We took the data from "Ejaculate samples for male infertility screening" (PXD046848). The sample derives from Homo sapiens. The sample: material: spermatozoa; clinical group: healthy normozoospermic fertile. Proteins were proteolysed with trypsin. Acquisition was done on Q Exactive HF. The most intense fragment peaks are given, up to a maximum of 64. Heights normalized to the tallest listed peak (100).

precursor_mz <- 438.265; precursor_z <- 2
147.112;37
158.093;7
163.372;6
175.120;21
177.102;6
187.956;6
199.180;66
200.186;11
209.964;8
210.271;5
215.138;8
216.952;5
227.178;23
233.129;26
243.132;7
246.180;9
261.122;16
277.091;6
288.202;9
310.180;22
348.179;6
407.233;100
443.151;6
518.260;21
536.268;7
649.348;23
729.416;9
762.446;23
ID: LLLEPYK
Assignment confidence: 65%
Next best: ILLEPYK [30%]
I/L variants: identical fragment masses.
Neutral mass: 874.515 Da
Interpreted peaks for the leading candidate:
147.11 → y1+
199.18 → a2+
200.19 → a2+ isotope
215.14 → int LE-CO
227.18 → b2+
233.13 → int PY-CO
243.13 → int LE
261.12 → int PY
310.18 → y2+
407.23 → y3+
518.26 → y4-H2O+
536.27 → y4+
649.35 → y5+
729.42 → b6+
762.45 → y6+